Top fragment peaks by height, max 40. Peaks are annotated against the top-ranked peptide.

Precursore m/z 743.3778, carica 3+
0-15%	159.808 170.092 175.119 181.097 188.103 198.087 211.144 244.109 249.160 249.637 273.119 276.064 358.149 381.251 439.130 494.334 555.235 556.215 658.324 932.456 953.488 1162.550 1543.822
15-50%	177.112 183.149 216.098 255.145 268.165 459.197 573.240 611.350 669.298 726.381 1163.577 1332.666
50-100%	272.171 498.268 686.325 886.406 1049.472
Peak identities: 175.119 y1 +R, 272.171 y2 +P, 498.268 y4 +PE, 249.637 y4^2, 611.350 y5 +L, 726.381 y6 +D, 886.406 y7 +C(cam), 1049.472 y8 +Y, 1162.550 y9 +L, 1332.666 y11 +GL, 216.098 b2 +(cam)-SA, 273.119 b3 +G, 459.197 b4 +W, 573.240 b5 +N, 686.325 b6 +I, 953.488 b9 +PIG, 255.145 y2-17, 658.324 y11-17^2, 198.087 b2-18, 555.235 b5-18, 556.215 b5-17, 669.298 b6-17, 188.103 a2, 183.149 int. IP-28, 211.144 int. IP, 244.109 int. GW, 268.165 int. PIG, 276.064 int. C(cam)D, 358.149 int. GWN, 381.251 int. IPIG, 439.130 int. YC(cam)D, 494.334 int. PIGLL
Ranked matches:
  (cam)-SAGWNIPIGLLYC(cam)DLPEPR [75%]
Observed mass: 2227.112 Da

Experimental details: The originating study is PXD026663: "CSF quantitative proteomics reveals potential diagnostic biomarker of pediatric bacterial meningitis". The analysed material came from Homo sapiens. CSF 50 ul, RapigestSF denaturation, DTT reduction, IAM alkylation, overnight trypsin digestion, desalting; nanoLC (EASY-nLC 1000) Q Exactive Plus, 120 min gradient, DDA HCD. Experimental condition: material: cerebrospinal fluid. Digest: trypsin. Fragment peaks have been charge-reduced to 1+ wherever their charge could be determined.